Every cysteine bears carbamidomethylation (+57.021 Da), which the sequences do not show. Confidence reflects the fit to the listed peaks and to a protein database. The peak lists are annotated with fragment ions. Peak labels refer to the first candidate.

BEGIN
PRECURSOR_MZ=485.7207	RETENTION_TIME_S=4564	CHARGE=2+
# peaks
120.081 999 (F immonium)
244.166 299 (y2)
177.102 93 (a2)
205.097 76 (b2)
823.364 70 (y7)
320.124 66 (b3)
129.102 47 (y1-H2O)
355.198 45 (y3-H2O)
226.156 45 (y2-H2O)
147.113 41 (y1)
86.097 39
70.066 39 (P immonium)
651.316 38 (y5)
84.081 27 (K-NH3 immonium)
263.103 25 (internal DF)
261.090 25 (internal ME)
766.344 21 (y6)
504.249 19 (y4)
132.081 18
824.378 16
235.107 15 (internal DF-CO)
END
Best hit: FGDFMEPK
Match confidence: high
PTMs: none | Theoretical neutral mass: 969.4266 Da | Mass error: +0.3 ppm | Explained intensity: 96% | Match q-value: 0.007 | Taxon: Homo sapiens | Order not shown by the fragments: M5-E6

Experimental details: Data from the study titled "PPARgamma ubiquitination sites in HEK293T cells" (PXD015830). organism=Homo sapiens. The sample: strain: HEK293T. The enzyme used for digestion was trypsin. Recorded on Q Exactive.